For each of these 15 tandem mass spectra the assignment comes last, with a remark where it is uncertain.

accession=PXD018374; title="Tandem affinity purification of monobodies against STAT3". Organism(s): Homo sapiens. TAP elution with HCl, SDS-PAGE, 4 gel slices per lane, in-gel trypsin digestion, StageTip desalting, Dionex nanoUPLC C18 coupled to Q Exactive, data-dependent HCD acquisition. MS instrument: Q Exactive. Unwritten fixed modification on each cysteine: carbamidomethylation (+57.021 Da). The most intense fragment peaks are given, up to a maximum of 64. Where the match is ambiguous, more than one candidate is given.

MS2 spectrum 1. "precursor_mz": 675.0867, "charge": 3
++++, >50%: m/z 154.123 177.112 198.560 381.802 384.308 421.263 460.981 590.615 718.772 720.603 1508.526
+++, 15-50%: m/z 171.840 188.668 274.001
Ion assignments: no ion series assigned
Possible peptides: unassigned

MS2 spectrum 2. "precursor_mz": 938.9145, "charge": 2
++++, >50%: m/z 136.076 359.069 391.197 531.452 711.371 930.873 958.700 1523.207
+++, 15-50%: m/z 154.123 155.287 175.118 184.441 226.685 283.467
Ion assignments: no ion series assigned
Possible peptides: unidentified

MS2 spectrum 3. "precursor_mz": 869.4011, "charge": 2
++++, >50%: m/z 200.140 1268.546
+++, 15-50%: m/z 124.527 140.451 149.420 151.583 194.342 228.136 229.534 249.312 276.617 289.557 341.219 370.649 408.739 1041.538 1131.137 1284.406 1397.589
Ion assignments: no ion series assigned
Possible peptides: no peptide assigned

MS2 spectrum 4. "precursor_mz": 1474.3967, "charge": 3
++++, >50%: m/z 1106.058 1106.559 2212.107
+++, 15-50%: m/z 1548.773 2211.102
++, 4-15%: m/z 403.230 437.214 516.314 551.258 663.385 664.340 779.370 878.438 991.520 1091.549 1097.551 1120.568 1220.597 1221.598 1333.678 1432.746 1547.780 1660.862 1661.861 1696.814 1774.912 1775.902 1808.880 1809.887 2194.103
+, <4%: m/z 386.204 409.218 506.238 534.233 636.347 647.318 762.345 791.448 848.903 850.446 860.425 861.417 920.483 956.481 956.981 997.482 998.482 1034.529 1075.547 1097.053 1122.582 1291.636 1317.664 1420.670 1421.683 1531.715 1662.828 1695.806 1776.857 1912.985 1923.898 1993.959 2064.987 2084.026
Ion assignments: no ion series assigned
Possible peptides: unidentified

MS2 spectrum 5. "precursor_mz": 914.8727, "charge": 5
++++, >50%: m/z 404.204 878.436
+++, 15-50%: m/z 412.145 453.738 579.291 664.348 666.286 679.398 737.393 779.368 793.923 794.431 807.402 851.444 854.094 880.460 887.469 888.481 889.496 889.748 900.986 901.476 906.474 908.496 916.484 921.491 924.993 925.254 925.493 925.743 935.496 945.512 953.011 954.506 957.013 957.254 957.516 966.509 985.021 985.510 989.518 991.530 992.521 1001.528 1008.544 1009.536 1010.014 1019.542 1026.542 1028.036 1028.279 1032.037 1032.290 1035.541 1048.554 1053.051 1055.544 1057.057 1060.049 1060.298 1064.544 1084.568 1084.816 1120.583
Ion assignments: no ion series assigned
Possible peptides: unassigned

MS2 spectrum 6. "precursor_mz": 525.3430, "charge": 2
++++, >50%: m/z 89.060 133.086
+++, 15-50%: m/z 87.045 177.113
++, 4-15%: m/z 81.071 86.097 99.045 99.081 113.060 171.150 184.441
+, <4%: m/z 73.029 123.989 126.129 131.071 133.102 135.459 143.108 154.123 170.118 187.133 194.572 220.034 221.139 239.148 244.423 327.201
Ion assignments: no ion series assigned
Possible peptides: unknown

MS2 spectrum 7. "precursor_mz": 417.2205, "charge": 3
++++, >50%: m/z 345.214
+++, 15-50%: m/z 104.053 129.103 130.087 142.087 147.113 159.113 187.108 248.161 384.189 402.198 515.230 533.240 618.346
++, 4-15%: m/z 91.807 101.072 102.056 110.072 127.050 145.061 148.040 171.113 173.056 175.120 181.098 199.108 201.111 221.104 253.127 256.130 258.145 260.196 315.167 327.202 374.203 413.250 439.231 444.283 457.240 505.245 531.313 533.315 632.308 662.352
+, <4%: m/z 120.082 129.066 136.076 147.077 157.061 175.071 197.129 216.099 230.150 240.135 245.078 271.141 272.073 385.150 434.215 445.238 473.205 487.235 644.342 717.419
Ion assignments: 147.113 -> y1, 248.161 -> y2, 345.214 -> y3, 444.283 -> y4, 531.313 -> y5, 618.346 -> y6, 717.419 -> y7, 171.113 -> b1, 533.240 -> b5, 632.308 -> b6, 129.103 -> y1-H2O, 130.087 -> y1-NH3, 230.150 -> y2-H2O, 327.202 -> y3-H2O, 515.230 -> b5-H2O, 505.245 -> a5, 101.072 -> internal AG-CO, 127.050 -> internal GS-H2O, 129.066 -> internal AG, 145.061 -> internal GS, 147.077 -> internal SS-CO, 157.061 -> internal SS-H2O, 159.113 -> internal VS-CO, 175.071 -> internal SS, 181.098 -> internal PT-H2O, 187.108 -> internal VS, 197.129 -> internal VP, 199.108 -> internal PT, 216.099 -> internal AGS, 104.053 -> imm. M
Possible peptides:
1. [Acetyl]-KAGSM[Oxidation]VSSVPTK, almost certain

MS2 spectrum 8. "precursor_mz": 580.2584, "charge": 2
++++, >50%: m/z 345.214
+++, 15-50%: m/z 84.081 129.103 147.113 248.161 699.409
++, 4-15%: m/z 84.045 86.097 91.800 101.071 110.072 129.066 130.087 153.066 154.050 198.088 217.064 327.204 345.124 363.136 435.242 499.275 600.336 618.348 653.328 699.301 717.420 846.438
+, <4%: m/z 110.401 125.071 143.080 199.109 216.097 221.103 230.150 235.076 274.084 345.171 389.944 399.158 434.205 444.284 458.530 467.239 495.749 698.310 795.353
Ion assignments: 147.113 -> y1, 248.161 -> y2, 345.214 -> y3, 444.284 -> y4, 698.310 -> y6, 129.066 -> b2, 216.097 -> b3, 363.136 -> b4, 129.103 -> y1-H2O, 130.087 -> y1-NH3, 230.150 -> y2-H2O, 327.204 -> y3-H2O, 600.336 -> y6-H3PO4, 699.409 -> y7-H3PO4, 846.438 -> y8-H3PO4, 467.239 -> y9-H3PO4^2, 495.749 -> y10-H3PO4^2, 198.088 -> b3-H2O, 345.124 -> b4-H2O, 101.071 -> a2, 199.109 -> internal PT, 217.064 -> internal SM[Oxidation]-H2O, 235.076 -> internal SM[Oxidation], 84.081 -> imm. K-NH3
Possible peptides:
1. AGSM[Oxidation]VS[Phospho]SVPTK, more likely than not
2. AGSM[Oxidation]VSS[Phospho]VPTK, less likely
3. AGS[Phospho]M[Oxidation]VSSVPTK, less likely
Too few site-determining ions to place the modification firmly.

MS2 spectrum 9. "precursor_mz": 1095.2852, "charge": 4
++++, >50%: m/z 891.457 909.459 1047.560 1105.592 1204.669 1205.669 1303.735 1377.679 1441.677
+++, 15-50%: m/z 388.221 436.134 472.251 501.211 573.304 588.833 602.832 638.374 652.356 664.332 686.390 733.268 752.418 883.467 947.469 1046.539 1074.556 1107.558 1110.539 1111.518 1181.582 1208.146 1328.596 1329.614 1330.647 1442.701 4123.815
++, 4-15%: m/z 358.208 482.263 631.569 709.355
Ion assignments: no ion series assigned
Possible peptides: unidentified

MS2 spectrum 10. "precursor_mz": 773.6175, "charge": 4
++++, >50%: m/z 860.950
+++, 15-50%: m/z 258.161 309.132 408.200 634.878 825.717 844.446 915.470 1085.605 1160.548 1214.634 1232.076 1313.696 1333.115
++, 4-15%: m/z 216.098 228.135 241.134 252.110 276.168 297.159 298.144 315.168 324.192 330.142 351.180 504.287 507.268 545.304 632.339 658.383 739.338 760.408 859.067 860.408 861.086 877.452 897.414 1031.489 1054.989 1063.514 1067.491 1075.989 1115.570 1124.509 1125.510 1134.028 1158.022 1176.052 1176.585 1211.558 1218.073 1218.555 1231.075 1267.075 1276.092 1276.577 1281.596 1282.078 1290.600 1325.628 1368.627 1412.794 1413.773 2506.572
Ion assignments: no ion series assigned
Possible peptides: none found

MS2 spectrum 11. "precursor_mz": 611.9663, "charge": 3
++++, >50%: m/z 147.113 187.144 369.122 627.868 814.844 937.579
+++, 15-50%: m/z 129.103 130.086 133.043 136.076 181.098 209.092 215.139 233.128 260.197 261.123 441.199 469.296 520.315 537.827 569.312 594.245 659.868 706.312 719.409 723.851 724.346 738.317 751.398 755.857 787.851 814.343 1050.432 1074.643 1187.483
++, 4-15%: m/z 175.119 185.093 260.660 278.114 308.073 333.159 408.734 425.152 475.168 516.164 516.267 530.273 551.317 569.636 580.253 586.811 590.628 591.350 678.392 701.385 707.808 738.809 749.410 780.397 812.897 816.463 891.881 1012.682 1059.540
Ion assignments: 147.113 -> y1, 260.197 -> y2, 937.579 -> y8, 469.296 -> y8^2, 1074.643 -> y9, 537.827 -> y9^2, 659.868 -> y11^2, 209.092 -> b2, 369.122 -> b3, 516.164 -> b4, 738.317 -> b12^2, 787.851 -> b13^2, 129.103 -> y1-H2O, 130.086 -> y1-NH3, 627.868 -> y11-CH4SO^2, 181.098 -> a2, 590.628 -> prec-CH4SO^3, 678.392 -> internal PDRPLV, 133.043 -> imm. C(cam), 738.809 -> b12^2 isotope
Possible peptides:
1. [Gln->pyro-Glu]-QPCM[Oxidation]PM[Oxidation]HPDRPLVIK, almost certain
Source protein: Signal transducer and activator of transcription 3 (STAT3, P40763)
Residues: 326-340

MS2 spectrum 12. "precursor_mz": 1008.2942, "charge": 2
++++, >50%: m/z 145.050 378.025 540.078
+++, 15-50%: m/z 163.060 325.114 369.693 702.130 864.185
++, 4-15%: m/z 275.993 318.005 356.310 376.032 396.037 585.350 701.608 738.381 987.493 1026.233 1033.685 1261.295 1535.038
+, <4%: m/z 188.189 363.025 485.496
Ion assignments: no ion series assigned
Possible peptides: none found

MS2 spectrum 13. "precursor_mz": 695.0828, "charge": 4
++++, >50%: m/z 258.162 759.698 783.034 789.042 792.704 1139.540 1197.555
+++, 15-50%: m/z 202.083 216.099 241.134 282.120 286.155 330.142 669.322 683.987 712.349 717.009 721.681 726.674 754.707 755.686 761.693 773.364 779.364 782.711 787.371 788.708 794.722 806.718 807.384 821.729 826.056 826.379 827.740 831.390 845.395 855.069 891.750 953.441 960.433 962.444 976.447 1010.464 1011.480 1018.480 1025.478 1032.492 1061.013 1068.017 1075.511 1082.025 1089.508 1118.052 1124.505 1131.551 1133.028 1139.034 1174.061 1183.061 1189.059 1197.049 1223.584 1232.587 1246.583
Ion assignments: no ion series assigned
Possible peptides: no reliable match

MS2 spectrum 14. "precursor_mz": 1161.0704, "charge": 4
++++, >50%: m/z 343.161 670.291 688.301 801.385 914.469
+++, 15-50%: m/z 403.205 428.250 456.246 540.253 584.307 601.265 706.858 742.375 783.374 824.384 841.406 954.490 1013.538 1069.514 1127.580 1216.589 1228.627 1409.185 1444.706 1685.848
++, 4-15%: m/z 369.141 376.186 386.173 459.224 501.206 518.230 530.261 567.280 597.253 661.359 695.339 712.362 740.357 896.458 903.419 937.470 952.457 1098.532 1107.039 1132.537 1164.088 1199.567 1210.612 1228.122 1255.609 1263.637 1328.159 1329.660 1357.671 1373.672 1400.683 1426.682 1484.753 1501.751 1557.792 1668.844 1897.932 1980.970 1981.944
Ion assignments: no ion series assigned
Possible peptides: none found

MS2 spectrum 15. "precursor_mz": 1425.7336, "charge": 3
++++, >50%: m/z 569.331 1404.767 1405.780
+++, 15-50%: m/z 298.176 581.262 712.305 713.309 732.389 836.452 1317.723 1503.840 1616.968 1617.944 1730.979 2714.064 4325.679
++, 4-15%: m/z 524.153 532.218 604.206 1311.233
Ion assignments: no ion series assigned
Possible peptides: unidentified